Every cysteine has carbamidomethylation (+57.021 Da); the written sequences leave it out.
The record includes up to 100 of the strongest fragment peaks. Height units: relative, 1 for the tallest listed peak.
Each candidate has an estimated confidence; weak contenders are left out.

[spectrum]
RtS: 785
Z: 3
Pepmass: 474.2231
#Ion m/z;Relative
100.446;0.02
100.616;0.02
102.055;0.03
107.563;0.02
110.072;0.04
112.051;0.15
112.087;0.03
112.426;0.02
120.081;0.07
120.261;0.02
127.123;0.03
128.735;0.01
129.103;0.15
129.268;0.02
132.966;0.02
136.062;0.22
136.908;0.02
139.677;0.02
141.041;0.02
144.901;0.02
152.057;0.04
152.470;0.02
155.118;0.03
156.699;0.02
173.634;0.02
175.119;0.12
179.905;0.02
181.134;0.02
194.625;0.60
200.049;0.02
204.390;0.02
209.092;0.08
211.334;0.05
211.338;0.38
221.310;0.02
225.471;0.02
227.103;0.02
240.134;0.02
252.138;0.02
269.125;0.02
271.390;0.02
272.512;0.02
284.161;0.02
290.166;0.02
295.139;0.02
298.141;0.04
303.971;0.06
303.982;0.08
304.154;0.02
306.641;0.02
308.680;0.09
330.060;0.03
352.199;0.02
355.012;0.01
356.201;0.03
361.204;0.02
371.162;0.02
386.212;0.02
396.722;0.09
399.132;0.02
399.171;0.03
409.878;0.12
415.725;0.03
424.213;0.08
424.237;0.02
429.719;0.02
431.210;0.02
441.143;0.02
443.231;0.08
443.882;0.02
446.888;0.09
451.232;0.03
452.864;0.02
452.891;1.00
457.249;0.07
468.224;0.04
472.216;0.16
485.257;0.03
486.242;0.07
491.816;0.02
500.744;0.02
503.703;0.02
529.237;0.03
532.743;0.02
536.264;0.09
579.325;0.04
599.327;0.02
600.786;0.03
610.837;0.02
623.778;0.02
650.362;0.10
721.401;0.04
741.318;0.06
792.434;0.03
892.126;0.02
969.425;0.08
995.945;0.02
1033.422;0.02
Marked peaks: {"y1 +R": 175.119, "y3^2+ +GR": 194.625, "y4^2+ +D": 252.138, "y5^2+ +L": 308.680, "y9^2+": 532.743, "y11^3+ +RA": 431.210, "b4": 472.216, "b5 +G": 529.237, "b9": 1033.422, "b11^2+ +GR": 623.778, "y4-H2O": 485.257, "y4-NH3": 486.242, "y5-NH3": 599.327, "y9-CH4SO^2+": 500.744, "b2-NH3": 269.125, "b7-CH4SO": 741.318, "b9-CH4SO": 969.425, "a1": 102.055, "prec-CH4SO^3+": 452.891, "prec-H2O^3+": 468.224, "Imm-R-NH3": 112.087}
Proposed sequence: ERAN[Deamidated]GM[Oxidation]ELDGRR
Certainty: secure
Modifications: deamidation on N4 and oxidation on M6; Bond coverage: 8 of 11; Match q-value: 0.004; Precursor neutral mass: 1419.647 Da; Order taken from the database: R2-A3, M6-E7, G10-R11

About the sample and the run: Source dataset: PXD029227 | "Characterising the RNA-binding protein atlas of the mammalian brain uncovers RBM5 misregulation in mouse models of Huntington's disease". Sampled organism(s): Mus musculus. Experimental condition: material: brain hemisphere dissociated cells; genotype: wild type (R6/2 littermate); treatment: UV cross-linked (254 nm); extract: oligo(dT) pull-down of RNA-bound peptides; method: Q Exactive HF, C18 nanoLC, DDA. Enzymatic digestion was performed using trypsin. The peptide ions were fragmented by HCD.